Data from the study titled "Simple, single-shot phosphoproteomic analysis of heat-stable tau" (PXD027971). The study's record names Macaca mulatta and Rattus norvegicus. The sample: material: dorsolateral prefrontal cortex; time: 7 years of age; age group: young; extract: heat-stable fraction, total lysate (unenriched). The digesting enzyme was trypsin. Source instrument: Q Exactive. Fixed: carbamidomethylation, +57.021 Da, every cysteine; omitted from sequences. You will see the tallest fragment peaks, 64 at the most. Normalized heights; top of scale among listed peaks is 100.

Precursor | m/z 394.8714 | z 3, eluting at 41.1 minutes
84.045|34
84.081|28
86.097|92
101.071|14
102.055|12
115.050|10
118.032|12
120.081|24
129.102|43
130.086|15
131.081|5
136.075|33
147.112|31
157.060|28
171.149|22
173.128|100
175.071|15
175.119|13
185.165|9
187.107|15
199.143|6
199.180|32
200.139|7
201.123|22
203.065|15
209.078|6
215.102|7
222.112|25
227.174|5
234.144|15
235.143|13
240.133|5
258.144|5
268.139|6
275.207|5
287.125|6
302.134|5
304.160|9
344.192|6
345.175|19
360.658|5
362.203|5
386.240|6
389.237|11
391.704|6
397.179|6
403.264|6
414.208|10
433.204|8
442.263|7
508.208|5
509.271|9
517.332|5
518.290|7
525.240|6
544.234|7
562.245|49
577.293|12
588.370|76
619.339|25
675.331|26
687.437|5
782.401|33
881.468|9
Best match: SDVVYTDQKK
Confidence: 99%
PTMs: none | Error: -0.4 ppm | Backbone bonds with an ion: 8 of 9 | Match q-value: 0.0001 | Order not fixed by the main ion series: S1-D2
Annotation:
ion	m/z
y1	147.112
y2	275.207
y3	403.264
y4	518.290
y5	619.339
y6	782.401
y6++	391.704
y7	881.468
b2	203.065
b3	302.134
y1-H2O	129.102
y1-NH3	130.086
y3-NH3	386.240
a2	175.071
immonium Q-NH3	84.045
immonium K-NH3	84.081
immonium Q	101.071
immonium Y	136.075
Likely co-fragmented peptide: TVAKLEK, charge 2, m/z 394.75; its peaks: b2 201.123, y3 389.237, y4 517.332, y5 588.370, y6 687.437